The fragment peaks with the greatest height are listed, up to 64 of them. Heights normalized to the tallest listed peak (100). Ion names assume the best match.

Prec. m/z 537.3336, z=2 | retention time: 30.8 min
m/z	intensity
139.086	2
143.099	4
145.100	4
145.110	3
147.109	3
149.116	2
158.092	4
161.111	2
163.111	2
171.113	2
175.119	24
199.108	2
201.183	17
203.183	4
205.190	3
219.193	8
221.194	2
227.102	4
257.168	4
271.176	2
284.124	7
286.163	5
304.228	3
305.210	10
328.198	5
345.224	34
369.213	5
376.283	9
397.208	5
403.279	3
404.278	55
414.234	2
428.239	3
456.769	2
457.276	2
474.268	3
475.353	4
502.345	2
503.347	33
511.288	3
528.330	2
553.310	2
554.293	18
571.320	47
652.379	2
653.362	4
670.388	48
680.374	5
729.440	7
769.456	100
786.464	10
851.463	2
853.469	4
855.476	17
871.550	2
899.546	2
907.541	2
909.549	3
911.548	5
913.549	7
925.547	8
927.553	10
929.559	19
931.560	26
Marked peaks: -
Sequences that fit: no reliable match

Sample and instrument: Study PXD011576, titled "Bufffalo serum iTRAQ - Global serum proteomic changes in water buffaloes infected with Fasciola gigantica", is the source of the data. Sample species: Bos taurus. Sample details: material: serum; extract: abundant protein depletion (ProteoMiner), tryptic peptides. Cleaved with trypsin. Mass spectrometer: LTQ Orbitrap. Fragmentation method: HCD.